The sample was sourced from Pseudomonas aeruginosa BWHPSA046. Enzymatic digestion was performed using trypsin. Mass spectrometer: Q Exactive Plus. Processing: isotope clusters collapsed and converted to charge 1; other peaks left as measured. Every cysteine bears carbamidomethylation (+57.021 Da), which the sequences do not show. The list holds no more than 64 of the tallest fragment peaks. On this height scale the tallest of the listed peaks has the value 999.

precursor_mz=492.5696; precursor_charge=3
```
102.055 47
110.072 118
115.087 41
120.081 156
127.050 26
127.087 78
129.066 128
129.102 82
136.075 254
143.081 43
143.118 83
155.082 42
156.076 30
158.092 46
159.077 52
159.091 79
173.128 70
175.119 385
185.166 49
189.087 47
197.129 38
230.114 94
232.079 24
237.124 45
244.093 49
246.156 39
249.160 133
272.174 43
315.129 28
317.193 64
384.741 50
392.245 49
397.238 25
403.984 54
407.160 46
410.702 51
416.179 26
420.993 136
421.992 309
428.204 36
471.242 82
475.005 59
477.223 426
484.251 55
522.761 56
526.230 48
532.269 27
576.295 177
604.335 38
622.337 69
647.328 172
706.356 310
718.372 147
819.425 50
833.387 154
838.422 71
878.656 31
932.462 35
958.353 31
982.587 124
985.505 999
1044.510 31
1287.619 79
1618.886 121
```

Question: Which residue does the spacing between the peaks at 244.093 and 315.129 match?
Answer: The peaks are 71.036 apart, matching alanine (A) with residue mass 71.037.

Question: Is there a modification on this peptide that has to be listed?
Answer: No modifications to list.

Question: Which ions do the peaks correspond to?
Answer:
129.066	b2
158.092	y1-NH3
175.119	y1
244.093	b3
246.156	y2
315.129	b4
317.193	y3
416.179	b5
477.223	y4
526.230	b6-H2O
576.295	y5
647.328	y6
718.372	y7
833.387	y8
932.462	y9

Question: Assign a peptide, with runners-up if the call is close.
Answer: {"GADATQVDAAVCAAR": "99%"}

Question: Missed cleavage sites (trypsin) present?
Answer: No missed cleavages.

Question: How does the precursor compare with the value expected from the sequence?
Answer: m/z calculated: 492.5684. Resulting error: +2.4 ppm.

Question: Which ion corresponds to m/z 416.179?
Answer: m/z 416.179 represents b5, namely the first 5 residues (GADAT), charge 1+.

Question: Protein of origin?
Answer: N-succinylglutamate 5-semialdehyde dehydrogenase (astD, O50174), residues 34 to 48.